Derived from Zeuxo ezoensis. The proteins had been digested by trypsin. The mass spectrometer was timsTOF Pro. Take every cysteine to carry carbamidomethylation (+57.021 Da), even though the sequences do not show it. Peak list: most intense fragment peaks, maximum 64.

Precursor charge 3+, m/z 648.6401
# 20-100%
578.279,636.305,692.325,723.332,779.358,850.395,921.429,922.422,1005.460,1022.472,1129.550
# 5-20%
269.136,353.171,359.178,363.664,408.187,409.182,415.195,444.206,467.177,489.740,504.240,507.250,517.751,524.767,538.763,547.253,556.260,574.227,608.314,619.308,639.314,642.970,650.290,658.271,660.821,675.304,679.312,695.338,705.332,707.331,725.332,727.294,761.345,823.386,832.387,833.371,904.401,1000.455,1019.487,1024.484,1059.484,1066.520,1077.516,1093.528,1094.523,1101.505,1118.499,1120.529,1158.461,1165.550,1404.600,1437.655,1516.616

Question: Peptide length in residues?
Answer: Number of residues: 20.

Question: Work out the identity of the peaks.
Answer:
y8	779.358
b9	922.422
y9	850.395
b10-H2O	1005.460
b6	636.305
y7	692.325
y6	578.279
b7	723.332
y11	1022.472
y10	921.429
b15	1437.655
y5	507.250
y9-NH3	833.371
b11	1094.523
b7-H2O	705.332
b11-H2O²⁺	538.763
a11	1066.520
y10-NH3	904.401
parent-NH3³⁺	642.970
a7	695.338
b12	1165.550
y12	1093.528
a6	608.314
y8-H2O	761.345
y9-H2O	832.387
y16-NH3²⁺	725.332
b5-H2O	547.253
y7-NH3	675.304
b7-H2O²⁺	353.171

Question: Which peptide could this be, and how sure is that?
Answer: SRAYSASQATAASNAASSSR
Estimated probability: 0.99
Next best: none

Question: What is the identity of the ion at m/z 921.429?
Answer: m/z 921.429 is due to y10, that is, the last 10 residues (AASNAASSSR), charge 1+.

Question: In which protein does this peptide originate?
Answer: Fibroin 2A (A0A8K1SRZ6), residues 980 to 999.